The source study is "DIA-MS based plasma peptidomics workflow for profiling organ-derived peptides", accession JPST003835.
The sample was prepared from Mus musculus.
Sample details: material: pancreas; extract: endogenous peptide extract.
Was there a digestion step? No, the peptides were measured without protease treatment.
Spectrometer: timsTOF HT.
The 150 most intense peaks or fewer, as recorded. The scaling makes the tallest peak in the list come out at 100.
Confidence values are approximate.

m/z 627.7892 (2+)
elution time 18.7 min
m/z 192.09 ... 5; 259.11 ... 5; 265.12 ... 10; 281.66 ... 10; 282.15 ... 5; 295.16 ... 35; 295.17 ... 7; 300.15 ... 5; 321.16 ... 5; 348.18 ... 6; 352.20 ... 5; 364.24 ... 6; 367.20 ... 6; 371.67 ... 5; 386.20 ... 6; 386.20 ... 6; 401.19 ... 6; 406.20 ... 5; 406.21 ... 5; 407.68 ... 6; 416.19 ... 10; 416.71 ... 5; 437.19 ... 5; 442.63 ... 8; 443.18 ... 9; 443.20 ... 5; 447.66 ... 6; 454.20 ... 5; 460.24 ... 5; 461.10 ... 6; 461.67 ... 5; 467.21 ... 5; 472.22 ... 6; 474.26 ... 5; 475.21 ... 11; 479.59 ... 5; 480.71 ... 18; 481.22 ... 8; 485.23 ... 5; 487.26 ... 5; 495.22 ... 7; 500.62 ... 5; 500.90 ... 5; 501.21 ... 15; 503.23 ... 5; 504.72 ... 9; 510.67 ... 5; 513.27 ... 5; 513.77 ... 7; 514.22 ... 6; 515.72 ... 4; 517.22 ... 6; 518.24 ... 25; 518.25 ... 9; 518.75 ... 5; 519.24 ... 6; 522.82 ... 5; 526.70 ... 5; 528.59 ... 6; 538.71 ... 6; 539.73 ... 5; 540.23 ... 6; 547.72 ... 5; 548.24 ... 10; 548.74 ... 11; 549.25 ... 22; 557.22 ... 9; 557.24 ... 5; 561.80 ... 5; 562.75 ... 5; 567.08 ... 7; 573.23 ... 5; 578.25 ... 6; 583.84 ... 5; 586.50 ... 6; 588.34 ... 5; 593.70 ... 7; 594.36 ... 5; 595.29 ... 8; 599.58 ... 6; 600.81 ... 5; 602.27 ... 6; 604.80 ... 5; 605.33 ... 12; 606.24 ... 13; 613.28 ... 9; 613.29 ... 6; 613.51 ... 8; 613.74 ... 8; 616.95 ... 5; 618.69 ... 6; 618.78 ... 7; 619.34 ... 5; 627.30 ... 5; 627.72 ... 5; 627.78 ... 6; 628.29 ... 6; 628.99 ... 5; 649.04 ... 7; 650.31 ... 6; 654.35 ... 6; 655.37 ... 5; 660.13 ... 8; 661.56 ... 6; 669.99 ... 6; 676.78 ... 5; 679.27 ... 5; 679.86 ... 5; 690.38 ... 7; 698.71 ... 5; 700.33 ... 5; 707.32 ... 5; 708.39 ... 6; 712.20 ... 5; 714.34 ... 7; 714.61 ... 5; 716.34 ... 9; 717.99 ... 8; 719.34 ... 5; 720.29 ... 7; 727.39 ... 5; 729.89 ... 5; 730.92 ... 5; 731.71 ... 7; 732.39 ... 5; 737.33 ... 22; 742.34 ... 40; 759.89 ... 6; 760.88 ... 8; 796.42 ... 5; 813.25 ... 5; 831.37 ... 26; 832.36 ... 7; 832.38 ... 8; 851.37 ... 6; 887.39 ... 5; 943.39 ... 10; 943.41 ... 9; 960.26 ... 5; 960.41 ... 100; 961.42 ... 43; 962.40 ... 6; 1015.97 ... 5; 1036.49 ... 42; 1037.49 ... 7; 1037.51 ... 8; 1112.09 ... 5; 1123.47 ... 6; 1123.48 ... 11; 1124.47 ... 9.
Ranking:
1. SMGKNPTDEYL: confident, 99%
PTMs: none
Chemical formula: C53H83N13O20S
Precursor error: +3.2 ppm
Ion assignments:
295.16  y2+
406.20  y3-H2O+
416.19  b8++
480.71  b9++
501.21  b5-NH3+
518.24  b5+
519.24  b5+ isotope
606.24  internal-PTDEY
618.78  parent-H2O++
627.78  parent++
628.29  parent++ isotope
716.34  b7+
737.33  y6+
831.37  b8+
832.38  b8+ isotope
851.37  y7+
943.39  b9-NH3+
960.41  b9+
961.42  b9+ isotope
1036.49  y9+
1037.49  y9+ isotope
1123.47  b10+